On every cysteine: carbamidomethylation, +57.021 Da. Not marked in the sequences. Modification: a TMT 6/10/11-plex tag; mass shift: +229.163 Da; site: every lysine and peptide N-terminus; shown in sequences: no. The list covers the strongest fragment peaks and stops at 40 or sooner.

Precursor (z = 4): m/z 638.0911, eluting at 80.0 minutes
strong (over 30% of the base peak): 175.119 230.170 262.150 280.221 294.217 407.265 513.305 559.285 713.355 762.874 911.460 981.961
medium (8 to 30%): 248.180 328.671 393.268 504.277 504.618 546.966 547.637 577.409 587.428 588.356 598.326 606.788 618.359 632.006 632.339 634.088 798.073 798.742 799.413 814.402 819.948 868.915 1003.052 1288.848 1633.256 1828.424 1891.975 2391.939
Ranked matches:
1) KPEPDAREEQPTGPPAESR (0.99)
Error: +2.6 ppm
Matched intensity: 72%
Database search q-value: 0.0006
Species: Homo sapiens
Neutral mass: 2548.335 Da
Order taken from the database: P2-E3, P4-D5, A6-E9, P15-E17
Marked peaks:
ion	m/z
y14 2+	762.874
b5 2+	513.305
y2	262.150
tag ion	230.170
b1 2+	294.217
b3 2+	407.265
y1	175.119
y9	911.460
y7	713.355
y18 2+	981.961
y5	559.285
b13 3+ isotope	632.339
b1	587.428
b13 3+	632.006
b7-NH3 2+	618.359
y8	814.402
y6 2+	328.671
b10 3+	546.966
y16 2+	868.915
b9 3+	504.277
b10 2+	819.948

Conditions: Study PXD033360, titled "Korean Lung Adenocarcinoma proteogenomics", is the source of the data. Material from Homo sapiens was analysed. Sample conditions: material: lung tissue; clinical group: never-smoker lung adenocarcinoma without EGFR or ALK alteration; extract: tryptic peptides, high-pH reversed-phase fraction, global proteome; fraction: 5. The enzyme used for digestion was trypsin. Fragmentation was carried out by HCD, with Q Exactive as the instrument.